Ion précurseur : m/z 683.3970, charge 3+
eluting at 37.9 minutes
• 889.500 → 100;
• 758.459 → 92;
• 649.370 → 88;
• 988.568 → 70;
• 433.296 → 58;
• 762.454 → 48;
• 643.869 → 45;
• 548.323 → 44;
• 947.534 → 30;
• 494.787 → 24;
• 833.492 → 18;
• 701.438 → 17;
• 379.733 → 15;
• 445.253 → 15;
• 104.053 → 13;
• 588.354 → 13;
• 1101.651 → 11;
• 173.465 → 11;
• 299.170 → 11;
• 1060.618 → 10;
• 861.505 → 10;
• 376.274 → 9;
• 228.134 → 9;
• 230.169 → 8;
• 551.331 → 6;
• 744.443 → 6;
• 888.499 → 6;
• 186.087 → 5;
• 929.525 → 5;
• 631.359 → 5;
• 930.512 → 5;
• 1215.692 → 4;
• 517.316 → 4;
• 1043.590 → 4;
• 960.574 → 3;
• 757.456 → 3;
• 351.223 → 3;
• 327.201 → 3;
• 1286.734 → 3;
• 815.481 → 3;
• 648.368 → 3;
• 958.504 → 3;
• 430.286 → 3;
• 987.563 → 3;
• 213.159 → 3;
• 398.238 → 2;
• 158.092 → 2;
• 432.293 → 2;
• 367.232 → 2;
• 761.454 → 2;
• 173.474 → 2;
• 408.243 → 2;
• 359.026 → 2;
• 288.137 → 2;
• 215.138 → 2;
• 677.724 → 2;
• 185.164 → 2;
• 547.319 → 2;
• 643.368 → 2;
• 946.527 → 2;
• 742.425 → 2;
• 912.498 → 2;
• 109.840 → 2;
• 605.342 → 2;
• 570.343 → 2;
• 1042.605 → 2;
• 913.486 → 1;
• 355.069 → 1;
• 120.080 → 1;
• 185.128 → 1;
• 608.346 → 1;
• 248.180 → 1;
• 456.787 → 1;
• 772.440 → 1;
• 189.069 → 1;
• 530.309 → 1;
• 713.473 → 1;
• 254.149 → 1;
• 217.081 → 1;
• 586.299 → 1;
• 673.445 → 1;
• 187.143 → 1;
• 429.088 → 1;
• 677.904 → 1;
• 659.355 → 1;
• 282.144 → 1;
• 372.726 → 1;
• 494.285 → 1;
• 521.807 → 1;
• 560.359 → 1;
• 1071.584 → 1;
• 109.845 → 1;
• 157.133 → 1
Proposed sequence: (tmt)-SLSALGMVINALTDGK(tmt)
Confidence: 0.99
Alternative assignments: none in contention
Theoretical neutral mass: 2047.1753 Da; Error: -3.0 ppm; Source protein: Kinesin-like protein (CTHT_0034320, G0S663); Protein positions: 262-277; Organism: Chaetomium thermophilum; Observed mass: 2047.169 Da; Stretches of unproven order: S1-L2
Peaks accounted for:
889.500 b(7)
758.459 b(6)
649.370 y(4)
988.568 b(8)
433.296 y(2)
762.454 y(5)
548.323 y(3)
947.534 y(7)
833.492 y(6)
701.438 b(5)
104.053 imm. M
588.354 b(4)
1101.651 b(9)
299.170 int INA
1060.618 y(8)
861.505 a(7)
376.274 y(1)
228.134 int IN
230.169 intact tag
744.443 y(5)-18
186.087 int NA
929.525 y(7)-18
631.359 y(4)-18
930.512 y(7)-17
1215.692 b(10)
517.316 b(3)
1043.590 y(8)-17
960.574 a(8)
327.201 int VIN
1286.734 b(11)
815.481 y(6)-18
430.286 b(2)
213.159 int VI
398.238 int VINA
158.092 int NA-28
408.243 y(6)-18^2
288.137 int GMV
215.138 int LT
677.724 precursor-17^3
185.164 int VI-28
570.343 b(4)-18
1042.605 y(8)-18
185.128 int AL
189.069 int GM
530.309 y(3)-18
217.081 int TD
673.445 a(5)
187.143 int LT-28
372.726 y(5)-18^2
521.807 y(8)-18^2
560.359 a(4)
157.133 int AL-28

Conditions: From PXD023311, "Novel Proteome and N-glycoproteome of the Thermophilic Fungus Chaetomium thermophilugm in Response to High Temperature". Derived from Thermochaetoides thermophila. Experimental condition: strain: CGMCC 3.17990; material: mycelium; medium: CCM medium; time: 3 days growth; temperature: 30, 50 and 55 °C mixed in one TMT set; fraction: 13. The digest was prepared with trypsin. The measurements used Q Exactive Plus as the mass spectrometer and HCD for fragmentation.